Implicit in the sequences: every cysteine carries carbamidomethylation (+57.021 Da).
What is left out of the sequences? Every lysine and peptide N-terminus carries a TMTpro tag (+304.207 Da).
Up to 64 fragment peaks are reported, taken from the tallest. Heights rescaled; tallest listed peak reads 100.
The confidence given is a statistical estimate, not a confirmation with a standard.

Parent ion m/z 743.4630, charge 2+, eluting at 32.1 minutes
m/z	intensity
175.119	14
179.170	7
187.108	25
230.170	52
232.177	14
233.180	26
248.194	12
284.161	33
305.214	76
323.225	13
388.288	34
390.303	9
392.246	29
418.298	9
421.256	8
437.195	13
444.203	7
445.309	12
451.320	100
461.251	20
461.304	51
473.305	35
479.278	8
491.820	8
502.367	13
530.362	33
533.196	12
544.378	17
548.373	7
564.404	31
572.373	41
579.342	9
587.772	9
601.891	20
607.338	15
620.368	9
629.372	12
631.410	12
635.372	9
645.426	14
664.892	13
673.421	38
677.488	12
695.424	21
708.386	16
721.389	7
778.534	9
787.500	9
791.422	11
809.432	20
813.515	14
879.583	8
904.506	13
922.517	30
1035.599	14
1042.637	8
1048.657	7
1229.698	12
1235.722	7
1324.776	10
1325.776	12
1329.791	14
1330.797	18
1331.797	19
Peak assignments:
y1 +K	451.320
y2 +L	564.404
y3 +L	677.488
y4 +T	778.534
y5 +T	879.583
b1 +S	392.246
b2 +S	479.278
b3 +Q	607.338
b4 +T	708.386
b5 +T	809.432
b6 +L	922.517
b7 +L	1035.599
b5-H2O	791.422
b6-H2O	904.506
a3	579.342
tag ion	305.214
Ranked matches:
#1 SSQTTLLK 99%
Elemental formula: C53[13C]14H118N12[15N]4O20 | Theoretical neutral mass: 1484.9059 Da | Explained intensity: 33% | Bonds covered: 7 of 7 | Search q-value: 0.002 | Species: Rattus norvegicus

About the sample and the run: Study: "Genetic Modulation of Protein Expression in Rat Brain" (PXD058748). Species sampled: Rattus norvegicus. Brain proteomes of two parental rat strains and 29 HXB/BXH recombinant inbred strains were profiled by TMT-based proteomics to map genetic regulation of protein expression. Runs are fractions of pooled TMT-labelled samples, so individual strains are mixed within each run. Recorded for this sample: material: whole brain. Enzyme: trypsin. The peptide ions were fragmented by HCD; the mass spectrometer was Orbitrap Fusion.